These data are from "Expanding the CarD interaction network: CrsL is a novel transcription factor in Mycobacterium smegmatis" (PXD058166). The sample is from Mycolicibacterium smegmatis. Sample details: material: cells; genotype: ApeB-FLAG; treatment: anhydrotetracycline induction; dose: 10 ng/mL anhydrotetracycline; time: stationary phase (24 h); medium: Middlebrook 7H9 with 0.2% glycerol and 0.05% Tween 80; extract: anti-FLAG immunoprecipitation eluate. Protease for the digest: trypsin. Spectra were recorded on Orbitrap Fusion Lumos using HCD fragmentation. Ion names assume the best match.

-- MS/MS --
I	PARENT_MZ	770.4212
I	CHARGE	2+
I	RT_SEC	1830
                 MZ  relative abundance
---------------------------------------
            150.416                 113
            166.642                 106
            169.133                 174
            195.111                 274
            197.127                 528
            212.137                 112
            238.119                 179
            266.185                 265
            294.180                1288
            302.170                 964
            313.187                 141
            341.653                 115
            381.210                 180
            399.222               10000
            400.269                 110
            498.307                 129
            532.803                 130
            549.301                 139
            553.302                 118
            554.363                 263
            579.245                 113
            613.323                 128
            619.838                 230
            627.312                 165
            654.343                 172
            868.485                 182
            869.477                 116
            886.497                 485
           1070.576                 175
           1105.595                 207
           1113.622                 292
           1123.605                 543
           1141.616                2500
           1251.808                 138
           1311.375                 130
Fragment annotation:
ion	m/z
y3	302.170
y4	399.222
y7	654.343
b6	554.363
b10	886.497
b12	1070.576
b13	1141.616
b14(2+)	619.838
y4-H2O	381.210
b10-H2O	868.485
b13-H2O	1123.605
a13	1113.622
internal PV-CO	169.133
internal PP	195.111
internal PV	197.127
internal PPV	294.180
internal LGAA	313.187
internal PSAPPV	549.301
Best match: KLGAALSTGSPSAPPVS
Match confidence: probable, 90%
Mods: none
Molecular formula: C67H114N18O23
Monoisotopic mass: 1538.8304 Da
Precursor error: -1.7 ppm
Bonds covered: 5 of 16
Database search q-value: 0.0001
Precursor neutral mass: 1538.828 Da